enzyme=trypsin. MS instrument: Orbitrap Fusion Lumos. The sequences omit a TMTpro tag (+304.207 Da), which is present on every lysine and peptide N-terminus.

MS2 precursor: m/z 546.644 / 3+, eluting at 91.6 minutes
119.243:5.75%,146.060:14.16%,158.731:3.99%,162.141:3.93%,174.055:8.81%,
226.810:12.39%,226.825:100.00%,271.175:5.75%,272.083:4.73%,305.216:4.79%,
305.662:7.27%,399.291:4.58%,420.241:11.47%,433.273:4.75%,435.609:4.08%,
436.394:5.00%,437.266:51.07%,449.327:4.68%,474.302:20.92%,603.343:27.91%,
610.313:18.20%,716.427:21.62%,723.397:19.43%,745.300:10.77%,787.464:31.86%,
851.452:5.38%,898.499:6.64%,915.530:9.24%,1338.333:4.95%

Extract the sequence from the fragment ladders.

The precursor at m/z 546.644 with charge 3+ has a neutral mass of 1636.910 Da.

Series: y; read from: C-terminus; start: water plus a proton (19.018):
y 474.302: +455.284 = an open gap
y 603.343: +129.041 = E
y 716.427: +113.084 = L/I
y 787.464: +71.037 = A
y 915.530: +128.066 = Q
How far from the last y ion to MH+? 722.39 = an open gap

For the b series, read from the N-terminus and start from a proton (1.007):
b1 420.241: +419.234 = D with the terminal +304.21
b2 610.313: +190.072 = W(+3.99)
b3 723.397: +113.084 = L/I
b4 851.452: +128.055 = Q

These steps get as far as DW[Trp->Kynurenin]LQALE<gap 455.284>, leaving the gaps open. Any L could be I.

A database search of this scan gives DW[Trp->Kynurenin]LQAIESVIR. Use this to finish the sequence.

SVIR weighs 455.286, for the gap of 455.284.
The whole peptide comes to 1636.911 Da, against 1636.910 measured.

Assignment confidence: 0.90
Ions assigned:
| m/z | ion |
|---|---|
| 271.175 | y2-NH3 |
| 420.241 | b1 |
| 474.302 | y4 |
| 603.343 | y5 |
| 610.313 | b2 |
| 716.427 | y6 |
| 723.397 | b3 |
| 787.464 | y7 |
| 851.452 | b4 |
| 898.499 | y8-NH3 |
| 915.530 | y8 |